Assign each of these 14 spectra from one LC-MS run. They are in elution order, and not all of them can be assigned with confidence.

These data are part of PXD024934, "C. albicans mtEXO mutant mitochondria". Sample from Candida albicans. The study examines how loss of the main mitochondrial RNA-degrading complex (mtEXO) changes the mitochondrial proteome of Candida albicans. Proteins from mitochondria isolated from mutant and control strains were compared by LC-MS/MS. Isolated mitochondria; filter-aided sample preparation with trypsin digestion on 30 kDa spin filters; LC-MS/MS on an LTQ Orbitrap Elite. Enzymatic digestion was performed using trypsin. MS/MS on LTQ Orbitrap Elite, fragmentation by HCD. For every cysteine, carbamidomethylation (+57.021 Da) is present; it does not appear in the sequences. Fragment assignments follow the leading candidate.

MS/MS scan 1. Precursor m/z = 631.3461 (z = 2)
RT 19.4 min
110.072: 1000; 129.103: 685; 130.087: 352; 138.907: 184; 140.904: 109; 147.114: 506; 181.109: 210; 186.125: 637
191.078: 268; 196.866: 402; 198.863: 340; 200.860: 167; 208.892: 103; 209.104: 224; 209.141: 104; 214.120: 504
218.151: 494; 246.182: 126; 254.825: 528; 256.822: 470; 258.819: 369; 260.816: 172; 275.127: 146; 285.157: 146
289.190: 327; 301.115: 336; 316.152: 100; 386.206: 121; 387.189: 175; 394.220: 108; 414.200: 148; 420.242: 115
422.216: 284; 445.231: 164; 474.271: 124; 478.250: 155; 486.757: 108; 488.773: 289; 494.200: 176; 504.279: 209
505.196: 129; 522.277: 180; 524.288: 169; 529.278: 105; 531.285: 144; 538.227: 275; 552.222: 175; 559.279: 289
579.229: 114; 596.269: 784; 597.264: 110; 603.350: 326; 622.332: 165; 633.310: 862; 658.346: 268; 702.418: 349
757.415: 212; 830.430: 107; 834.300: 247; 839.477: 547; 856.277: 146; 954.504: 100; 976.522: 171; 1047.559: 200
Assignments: y1 = 147.114 | y2 = 218.151 | y3 = 289.190 | y5 = 504.279 | y6 = 603.350 | y7 = 702.418 | y8 = 839.477 | y8^2 = 420.242 | y9^2 = 488.773 | y10^2 = 524.288 | b2 = 214.120 | b3 = 285.157 | b4 = 422.216 | b5 = 559.279 | b6 = 658.346 | b7 = 757.415 | b9^2 = 486.757 | b10^2 = 522.277 | y1-H2O = 129.103 | y1-NH3 = 130.087 | b9-H2O = 954.504 | a2 = 186.125 | a4 = 394.220 | a5 = 531.285 | prec-NH3^2 = 622.332 | internal AH-CO = 181.109 | internal AH = 209.104 | internal HH = 275.127 | internal VSQA = 386.206 | internal VAHH = 445.231 | Imm-H = 110.072
Putative peptide: NVAHHVVSQAAK at M+1 [very strong]

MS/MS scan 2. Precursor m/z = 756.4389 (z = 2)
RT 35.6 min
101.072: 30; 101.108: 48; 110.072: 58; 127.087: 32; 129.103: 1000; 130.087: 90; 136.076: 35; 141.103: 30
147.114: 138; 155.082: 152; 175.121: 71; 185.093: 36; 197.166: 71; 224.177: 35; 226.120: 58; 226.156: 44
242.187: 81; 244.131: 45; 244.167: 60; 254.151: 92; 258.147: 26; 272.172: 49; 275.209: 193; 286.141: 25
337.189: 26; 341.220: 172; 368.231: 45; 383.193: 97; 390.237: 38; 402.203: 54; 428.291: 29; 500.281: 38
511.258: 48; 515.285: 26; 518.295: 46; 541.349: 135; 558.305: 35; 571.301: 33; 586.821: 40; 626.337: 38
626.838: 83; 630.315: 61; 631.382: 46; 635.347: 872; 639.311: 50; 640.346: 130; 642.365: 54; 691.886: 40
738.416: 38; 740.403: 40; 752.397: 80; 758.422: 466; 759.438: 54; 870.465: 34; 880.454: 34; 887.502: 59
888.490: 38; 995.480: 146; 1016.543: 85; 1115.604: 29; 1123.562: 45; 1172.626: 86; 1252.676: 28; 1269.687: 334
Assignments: y1 = 147.114 | y2 = 275.209 | y3 = 390.237 | y4 = 518.295 | y5 = 631.382 | y6 = 759.438 | y7 = 887.502 | y8 = 1016.543 | y9 = 1115.604 | y9^2 = 558.305 | y10 = 1172.626 | y10^2 = 586.821 | y11 = 1269.687 | y11^2 = 635.347 | y12^2 = 691.886 | b2 = 242.187 | y1-H2O = 129.103 | y1-NH3 = 130.087 | y4-H2O = 500.281 | y7-NH3 = 870.465 | y11-H2O^2 = 626.337 | y11-NH3^2 = 626.838 | b2-H2O = 224.177 | a1 = 101.108 | internal PG-CO = 127.087 | internal PG = 155.082 | internal DK = 244.131 | internal PGV = 254.151 | internal GVE = 286.141 | internal PGVE = 383.193 | internal PGVEQ = 511.258 | internal PGVEQQ = 639.311 | Imm-Q = 101.072
Putative peptide: KIPGVEQQIQDKK at M+1 [very strong]

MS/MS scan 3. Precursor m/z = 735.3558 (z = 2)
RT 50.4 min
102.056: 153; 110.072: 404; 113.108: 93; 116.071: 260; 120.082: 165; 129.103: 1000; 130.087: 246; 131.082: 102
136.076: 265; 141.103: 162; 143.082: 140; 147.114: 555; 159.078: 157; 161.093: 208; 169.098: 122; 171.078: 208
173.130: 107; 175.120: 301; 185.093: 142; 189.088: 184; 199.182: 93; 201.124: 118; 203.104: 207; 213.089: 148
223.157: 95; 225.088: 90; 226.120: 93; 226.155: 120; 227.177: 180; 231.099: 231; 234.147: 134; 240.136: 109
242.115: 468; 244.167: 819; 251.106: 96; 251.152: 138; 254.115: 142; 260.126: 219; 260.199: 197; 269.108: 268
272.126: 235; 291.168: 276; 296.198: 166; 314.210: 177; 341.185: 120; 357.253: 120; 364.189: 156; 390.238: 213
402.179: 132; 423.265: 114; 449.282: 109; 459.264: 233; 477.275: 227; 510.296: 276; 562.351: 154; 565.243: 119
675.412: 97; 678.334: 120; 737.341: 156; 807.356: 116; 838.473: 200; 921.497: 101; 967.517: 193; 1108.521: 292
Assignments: y1 = 147.114 | y2 = 244.167 | y3 = 357.253 | y7 = 921.497 | b2 = 189.088 | y1-H2O = 129.103 | y1-NH3 = 130.087 | y2-H2O = 226.155 | b2-H2O = 171.078 | b3-H2O = 272.126 | a2 = 161.093 | internal TYH = 402.179 | internal YTYH = 565.243 | Imm-E = 102.056 | Imm-H = 110.072 | Imm-Y = 136.076
Putative peptide: STTEEYTYHIPK at M+1 [moderate]

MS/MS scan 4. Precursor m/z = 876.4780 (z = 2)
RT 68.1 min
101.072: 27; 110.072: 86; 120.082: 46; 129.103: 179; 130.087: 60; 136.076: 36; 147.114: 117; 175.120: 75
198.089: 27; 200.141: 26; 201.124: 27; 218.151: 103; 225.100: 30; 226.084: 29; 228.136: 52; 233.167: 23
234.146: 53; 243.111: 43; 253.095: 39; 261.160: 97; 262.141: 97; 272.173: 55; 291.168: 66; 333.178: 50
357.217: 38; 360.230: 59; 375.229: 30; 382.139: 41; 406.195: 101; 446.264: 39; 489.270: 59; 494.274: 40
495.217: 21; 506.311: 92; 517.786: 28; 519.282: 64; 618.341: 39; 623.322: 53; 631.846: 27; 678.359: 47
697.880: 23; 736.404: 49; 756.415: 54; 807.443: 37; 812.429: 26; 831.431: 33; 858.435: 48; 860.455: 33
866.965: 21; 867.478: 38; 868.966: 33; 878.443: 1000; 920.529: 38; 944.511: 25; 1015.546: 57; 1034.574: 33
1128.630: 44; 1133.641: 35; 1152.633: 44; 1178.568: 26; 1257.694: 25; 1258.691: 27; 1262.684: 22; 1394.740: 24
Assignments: y1 = 147.114 | y2 = 262.141 | y3 = 375.229 | y4 = 489.270 | y7 = 831.431 | y8 = 944.511 | y9 = 1015.546 | y10 = 1128.630 | y11 = 1257.694 | y12 = 1394.740 | y12^2 = 697.880 | b3 = 357.217 | b4 = 494.274 | b5 = 623.322 | b6 = 736.404 | b7 = 807.443 | b8 = 920.529 | b9 = 1034.574 | b9^2 = 517.786 | b10 = 1133.641 | b11 = 1262.684 | b11^2 = 631.846 | y1-H2O = 129.103 | y1-NH3 = 130.087 | prec-H2O^2 = 866.965 | prec-NH3^2 = 867.478 | internal DHE = 382.139 | Imm-H = 110.072 | y11 iso1 = 1258.691
Putative peptide: KIDHEIALNVENIDK at M+1 [very strong]

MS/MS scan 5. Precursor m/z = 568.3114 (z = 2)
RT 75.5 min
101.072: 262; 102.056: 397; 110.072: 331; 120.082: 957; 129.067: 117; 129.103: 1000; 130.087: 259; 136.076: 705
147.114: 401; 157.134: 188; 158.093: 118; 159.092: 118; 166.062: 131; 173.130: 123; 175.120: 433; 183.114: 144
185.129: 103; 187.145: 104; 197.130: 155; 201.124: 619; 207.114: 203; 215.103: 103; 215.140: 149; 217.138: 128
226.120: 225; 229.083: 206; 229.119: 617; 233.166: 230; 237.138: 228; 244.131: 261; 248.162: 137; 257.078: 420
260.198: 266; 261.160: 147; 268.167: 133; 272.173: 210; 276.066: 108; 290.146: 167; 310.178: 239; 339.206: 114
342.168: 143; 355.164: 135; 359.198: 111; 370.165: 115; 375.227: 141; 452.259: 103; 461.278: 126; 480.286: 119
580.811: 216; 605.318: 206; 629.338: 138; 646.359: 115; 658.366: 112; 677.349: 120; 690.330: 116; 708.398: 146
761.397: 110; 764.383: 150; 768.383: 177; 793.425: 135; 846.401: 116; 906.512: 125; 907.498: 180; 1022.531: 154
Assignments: y1 = 147.114 | y2 = 260.198 | y5 = 461.278 | y7 = 646.359 | y8 = 793.425 | y9 = 906.512 | b2 = 229.119 | y1-H2O = 129.103 | y1-NH3 = 130.087 | a2 = 201.124 | Imm-E = 102.056 | Imm-F = 120.082
Putative peptide: VELFNAGGSIK at M+1 [strong]

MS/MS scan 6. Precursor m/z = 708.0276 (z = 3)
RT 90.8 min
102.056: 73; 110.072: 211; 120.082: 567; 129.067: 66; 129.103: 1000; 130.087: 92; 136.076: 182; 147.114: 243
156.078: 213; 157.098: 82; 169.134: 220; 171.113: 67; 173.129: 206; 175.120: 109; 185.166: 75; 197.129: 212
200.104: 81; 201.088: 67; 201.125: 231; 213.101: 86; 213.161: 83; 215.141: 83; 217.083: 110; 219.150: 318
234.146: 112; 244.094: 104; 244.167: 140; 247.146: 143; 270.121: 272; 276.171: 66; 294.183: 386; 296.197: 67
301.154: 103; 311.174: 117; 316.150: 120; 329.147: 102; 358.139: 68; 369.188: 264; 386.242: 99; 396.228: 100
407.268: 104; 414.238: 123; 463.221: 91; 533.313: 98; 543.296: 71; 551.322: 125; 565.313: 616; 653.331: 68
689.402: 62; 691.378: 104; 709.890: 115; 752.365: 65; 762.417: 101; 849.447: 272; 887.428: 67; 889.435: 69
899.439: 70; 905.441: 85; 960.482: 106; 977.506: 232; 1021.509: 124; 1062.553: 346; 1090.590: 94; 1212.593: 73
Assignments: y1 = 156.078 | y2 = 213.101 | y3 = 270.121 | y4 = 369.188 | y6 = 565.313 | y10 = 1021.509 | b2 = 247.146 | b4 = 463.221 | b9 = 905.441 | b9-H2O = 887.428 | a2 = 219.150 | internal VPV = 296.197 | internal NPV = 311.174 | internal VSE = 316.150 | internal NEN = 358.139 | internal PVNENV = 653.331 | Imm-E = 102.056 | Imm-H = 110.072 | Imm-F = 120.082
Putative peptide: FVSEVAGTNPVNENVPVVGGH [strong]

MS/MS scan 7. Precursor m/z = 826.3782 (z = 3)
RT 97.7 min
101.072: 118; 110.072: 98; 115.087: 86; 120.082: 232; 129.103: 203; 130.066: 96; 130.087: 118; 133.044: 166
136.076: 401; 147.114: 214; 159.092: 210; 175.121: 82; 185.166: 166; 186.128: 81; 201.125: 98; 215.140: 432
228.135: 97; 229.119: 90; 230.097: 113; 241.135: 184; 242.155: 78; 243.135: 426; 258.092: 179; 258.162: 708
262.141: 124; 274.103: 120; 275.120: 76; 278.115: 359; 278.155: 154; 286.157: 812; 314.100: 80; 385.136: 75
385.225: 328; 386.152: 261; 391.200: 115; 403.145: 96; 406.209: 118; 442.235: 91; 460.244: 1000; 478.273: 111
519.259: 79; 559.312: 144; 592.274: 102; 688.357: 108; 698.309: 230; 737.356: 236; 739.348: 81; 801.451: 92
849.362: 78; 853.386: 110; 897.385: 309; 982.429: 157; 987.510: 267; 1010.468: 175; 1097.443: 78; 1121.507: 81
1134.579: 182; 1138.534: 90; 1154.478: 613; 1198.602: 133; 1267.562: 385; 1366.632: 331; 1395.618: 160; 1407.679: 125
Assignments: y1 = 147.114 | y2 = 278.155 | y4 = 478.273 | y7 = 737.356 | y8 = 897.385 | y9 = 1010.468 | y10 = 1138.534 | y12 = 1395.618 | y12^2 = 698.309 | b2 = 278.115 | b3 = 391.200 | b4 = 519.259 | y1-H2O = 129.103 | y1-NH3 = 130.087 | y10-NH3 = 1121.507 | internal PCQ = 386.152 | Imm-Q = 101.072 | Imm-C(cam) = 133.044 | Imm-Y = 136.076
Putative peptide: YNLQVCTTTPCQLCGSDSIMK at M+1 [very strong]

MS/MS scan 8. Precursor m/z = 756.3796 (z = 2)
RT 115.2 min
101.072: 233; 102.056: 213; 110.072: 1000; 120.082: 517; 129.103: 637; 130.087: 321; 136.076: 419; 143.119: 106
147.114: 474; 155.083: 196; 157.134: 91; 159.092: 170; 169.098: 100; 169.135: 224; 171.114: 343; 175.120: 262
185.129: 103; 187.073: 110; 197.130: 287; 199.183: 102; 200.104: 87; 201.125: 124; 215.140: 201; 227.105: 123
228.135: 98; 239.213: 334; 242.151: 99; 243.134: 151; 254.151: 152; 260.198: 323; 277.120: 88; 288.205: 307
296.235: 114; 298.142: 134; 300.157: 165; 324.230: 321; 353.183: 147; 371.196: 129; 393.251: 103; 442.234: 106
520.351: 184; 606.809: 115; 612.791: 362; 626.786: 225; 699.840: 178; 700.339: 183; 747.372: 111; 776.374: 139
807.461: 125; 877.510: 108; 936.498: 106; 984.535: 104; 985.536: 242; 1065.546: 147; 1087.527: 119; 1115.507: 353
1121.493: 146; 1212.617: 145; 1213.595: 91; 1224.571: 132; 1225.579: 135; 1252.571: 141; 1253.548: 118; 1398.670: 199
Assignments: y1 = 147.114 | y2 = 260.198 | y8 = 936.498 | y9 = 1065.546 | y10 = 1212.617 | y10^2 = 606.809 | y12 = 1398.670 | y12^2 = 699.840 | b2 = 171.114 | b3 = 300.157 | b10 = 1115.507 | b11 = 1252.571 | b11^2 = 626.786 | y1-H2O = 129.103 | y1-NH3 = 130.087 | a2 = 143.119 | a11 = 1224.571 | prec-H2O^2 = 747.372 | Imm-E = 102.056 | Imm-H = 110.072 | Imm-F = 120.082 | y12^2 iso1 = 700.339 | a11 iso1 = 1225.579
Putative peptide: IGEFEEAFLGHLK plus a sodium ion in place of a proton (+21.982 Da), site not determined [strong]

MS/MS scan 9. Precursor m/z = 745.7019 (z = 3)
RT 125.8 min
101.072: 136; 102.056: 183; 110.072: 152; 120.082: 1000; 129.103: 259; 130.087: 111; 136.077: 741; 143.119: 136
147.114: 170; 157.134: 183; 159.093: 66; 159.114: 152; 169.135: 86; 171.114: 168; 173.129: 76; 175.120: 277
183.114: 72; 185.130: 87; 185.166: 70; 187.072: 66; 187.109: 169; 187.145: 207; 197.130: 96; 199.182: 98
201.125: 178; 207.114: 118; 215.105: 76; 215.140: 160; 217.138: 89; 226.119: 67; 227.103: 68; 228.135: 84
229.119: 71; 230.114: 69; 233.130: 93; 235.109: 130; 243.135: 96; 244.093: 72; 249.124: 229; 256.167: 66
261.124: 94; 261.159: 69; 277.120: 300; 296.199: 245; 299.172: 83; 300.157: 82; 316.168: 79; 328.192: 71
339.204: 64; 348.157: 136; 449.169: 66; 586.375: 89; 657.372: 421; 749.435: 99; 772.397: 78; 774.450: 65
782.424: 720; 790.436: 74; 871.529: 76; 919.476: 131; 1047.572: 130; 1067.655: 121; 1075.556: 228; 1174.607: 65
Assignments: y1 = 175.120 | y6 = 782.424 | b2 = 277.120 | b3 = 348.157 | a2 = 249.124 | Imm-E = 102.056 | Imm-F = 120.082 | Imm-Y = 136.077
Putative peptide: FEAIGDSYIENNVPYIAYR at M+1 [very weak]

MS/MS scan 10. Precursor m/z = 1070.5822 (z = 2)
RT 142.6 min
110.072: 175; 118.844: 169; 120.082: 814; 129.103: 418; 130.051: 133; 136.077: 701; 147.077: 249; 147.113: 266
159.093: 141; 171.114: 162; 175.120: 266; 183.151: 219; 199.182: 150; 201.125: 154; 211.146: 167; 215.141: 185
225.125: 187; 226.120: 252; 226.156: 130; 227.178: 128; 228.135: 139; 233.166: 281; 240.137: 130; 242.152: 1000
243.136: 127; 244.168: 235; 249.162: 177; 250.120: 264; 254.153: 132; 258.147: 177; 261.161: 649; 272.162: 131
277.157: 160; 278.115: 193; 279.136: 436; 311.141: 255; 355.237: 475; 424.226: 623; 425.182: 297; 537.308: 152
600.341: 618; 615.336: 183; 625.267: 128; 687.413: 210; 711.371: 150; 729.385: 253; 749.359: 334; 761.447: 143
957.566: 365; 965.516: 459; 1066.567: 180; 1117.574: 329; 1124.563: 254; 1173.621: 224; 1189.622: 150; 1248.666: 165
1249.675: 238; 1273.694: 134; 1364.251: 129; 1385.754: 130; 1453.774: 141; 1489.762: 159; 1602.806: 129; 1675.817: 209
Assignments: y1 = 147.113 | y7 = 761.447 | y9 = 957.566 | b2 = 261.161 | b3 = 424.226 | b4 = 537.308 | b9 = 1066.567 | y1-H2O = 129.103 | a2 = 233.166 | internal VGT-H2O = 240.137 | internal PVG = 254.153 | internal VGT = 258.147 | internal GTL = 272.162 | Imm-F = 120.082 | Imm-Y = 136.077
Putative peptide: IFYLLTNSNDPVGTLELTK at M+2 [weak]; or IFYLLTN[Deamidated]SNDPVGTLELTK at M+1 [very weak]; or IFYLLTNSN[Deamidated]DPVGTLELTK at M+1 [very weak]
The extra dalton could be deamidation or an isotope peak.

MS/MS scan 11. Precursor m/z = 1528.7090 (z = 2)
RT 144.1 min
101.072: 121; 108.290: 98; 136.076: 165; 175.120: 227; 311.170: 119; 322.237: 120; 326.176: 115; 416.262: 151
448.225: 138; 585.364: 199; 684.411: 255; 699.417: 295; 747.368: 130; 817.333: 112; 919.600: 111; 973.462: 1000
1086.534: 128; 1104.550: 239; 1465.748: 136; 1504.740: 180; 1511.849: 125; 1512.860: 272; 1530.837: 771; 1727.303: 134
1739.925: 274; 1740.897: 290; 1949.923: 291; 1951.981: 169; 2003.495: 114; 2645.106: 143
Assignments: y1 = 175.120 | y3 = 416.262 | y6 = 747.368 | y8 = 973.462 | y9 = 1086.534 | y13 = 1504.740 | y17 = 1949.923 | b3-H2O = 311.170 | Imm-Q = 101.072 | Imm-Y = 136.076
Putative peptide: LSQYGDDYYPSNFAFTVIPESEDQLR at M+2 [weak]; or LSQYGDDYYPSN[Deamidated]FAFTVIPESEDQLR at M+1 [very weak]
The extra dalton could be deamidation or an isotope peak.

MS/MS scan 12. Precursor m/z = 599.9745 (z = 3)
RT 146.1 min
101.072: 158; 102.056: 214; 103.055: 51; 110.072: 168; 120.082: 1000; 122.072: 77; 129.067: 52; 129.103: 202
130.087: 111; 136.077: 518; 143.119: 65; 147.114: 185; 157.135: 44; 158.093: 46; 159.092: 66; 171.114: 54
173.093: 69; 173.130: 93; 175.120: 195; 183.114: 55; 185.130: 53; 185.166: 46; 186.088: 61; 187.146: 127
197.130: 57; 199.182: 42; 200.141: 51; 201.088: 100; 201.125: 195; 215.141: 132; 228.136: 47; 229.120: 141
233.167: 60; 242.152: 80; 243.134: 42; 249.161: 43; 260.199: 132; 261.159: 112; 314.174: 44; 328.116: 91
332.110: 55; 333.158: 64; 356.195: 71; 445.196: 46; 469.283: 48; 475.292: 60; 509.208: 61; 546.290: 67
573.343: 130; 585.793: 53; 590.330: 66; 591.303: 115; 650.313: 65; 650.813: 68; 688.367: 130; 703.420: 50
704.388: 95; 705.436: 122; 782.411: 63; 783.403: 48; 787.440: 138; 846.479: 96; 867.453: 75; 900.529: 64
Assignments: y1 = 147.114 | y2 = 260.199 | y5 = 591.303 | y6 = 704.388 | y7 = 867.453 | b2 = 215.141 | y1-H2O = 129.103 | y1-NH3 = 130.087 | b2-H2O = 197.130 | a2 = 187.146 | internal PDD = 328.116 | internal TDD = 332.110 | internal LTDD = 445.196 | Imm-Q = 101.072 | Imm-F = 120.082 | Imm-Y = 136.077
Putative peptide: TLQPDDLFYLTDDIK at M+1 [very strong]

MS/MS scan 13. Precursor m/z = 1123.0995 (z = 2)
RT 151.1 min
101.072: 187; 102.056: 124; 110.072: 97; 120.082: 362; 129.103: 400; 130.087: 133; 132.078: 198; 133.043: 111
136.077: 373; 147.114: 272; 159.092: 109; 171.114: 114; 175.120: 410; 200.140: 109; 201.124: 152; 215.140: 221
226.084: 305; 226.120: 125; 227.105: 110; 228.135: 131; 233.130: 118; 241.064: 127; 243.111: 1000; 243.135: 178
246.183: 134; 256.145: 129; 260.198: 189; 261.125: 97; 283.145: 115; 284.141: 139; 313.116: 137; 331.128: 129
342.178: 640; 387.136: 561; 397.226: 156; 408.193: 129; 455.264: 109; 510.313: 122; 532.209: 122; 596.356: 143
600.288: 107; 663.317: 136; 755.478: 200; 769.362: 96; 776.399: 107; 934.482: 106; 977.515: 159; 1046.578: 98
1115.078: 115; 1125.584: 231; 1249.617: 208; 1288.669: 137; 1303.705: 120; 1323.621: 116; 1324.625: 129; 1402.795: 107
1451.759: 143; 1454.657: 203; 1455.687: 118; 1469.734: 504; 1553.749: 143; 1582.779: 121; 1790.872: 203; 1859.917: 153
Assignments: y1 = 147.114 | y2 = 260.198 | y9 = 1046.578 | y11 = 1303.705 | y12 = 1402.795 | b2 = 243.111 | b3 = 342.178 | b4 = 455.264 | y1-H2O = 129.103 | y1-NH3 = 130.087 | b2-NH3 = 226.084 | Imm-Q = 101.072 | Imm-E = 102.056
Putative peptide: NQVLEEEVEKLETSLNEIK at M+1 [strong]

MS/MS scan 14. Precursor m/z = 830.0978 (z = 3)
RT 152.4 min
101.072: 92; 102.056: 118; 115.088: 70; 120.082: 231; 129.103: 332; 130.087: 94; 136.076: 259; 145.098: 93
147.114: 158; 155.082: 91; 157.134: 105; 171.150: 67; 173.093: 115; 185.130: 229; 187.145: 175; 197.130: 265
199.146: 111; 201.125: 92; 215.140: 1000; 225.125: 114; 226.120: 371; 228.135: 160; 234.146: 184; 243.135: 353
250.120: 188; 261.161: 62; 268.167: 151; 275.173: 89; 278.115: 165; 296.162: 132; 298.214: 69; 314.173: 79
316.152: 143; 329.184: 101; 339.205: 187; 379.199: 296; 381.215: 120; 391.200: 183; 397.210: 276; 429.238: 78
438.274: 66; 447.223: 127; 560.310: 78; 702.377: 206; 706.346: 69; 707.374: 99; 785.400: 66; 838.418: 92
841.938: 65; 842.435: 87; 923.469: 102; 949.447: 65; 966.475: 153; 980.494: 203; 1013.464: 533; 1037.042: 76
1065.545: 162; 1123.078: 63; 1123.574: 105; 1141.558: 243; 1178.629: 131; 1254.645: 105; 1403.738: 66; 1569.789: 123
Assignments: y1 = 147.114 | y2 = 234.146 | y3 = 381.215 | y8 = 1013.464 | y9 = 1141.558 | y10 = 1254.645 | y13 = 1569.789 | y13^2 = 785.400 | y14^2 = 841.938 | y15^2 = 923.469 | y16^2 = 980.494 | y17^2 = 1037.042 | y19^2 = 1123.078 | b2 = 243.135 | b3 = 314.173 | y1-H2O = 129.103 | y1-NH3 = 130.087 | b2-H2O = 225.125 | b3-H2O = 296.162 | b4-H2O = 397.210 | a1 = 102.056 | a2 = 215.140 | internal AT-CO = 145.098 | internal AT-H2O = 155.082 | internal LA-CO = 157.134 | internal AT = 173.093 | internal LA = 185.130 | internal LS = 201.125 | internal IN = 228.135 | internal NY-CO = 250.120 | internal NY = 278.115 | internal LSD = 316.152 | internal TIN = 329.184 | internal INY = 391.200 | internal LSDL = 429.238 | Imm-F = 120.082 | Imm-Y = 136.076 | y14^2 iso1 = 842.435 | y19^2 iso1 = 1123.574
Putative peptide: ELATINYLSDLIKPYNEEFSK at M+1 [very strong]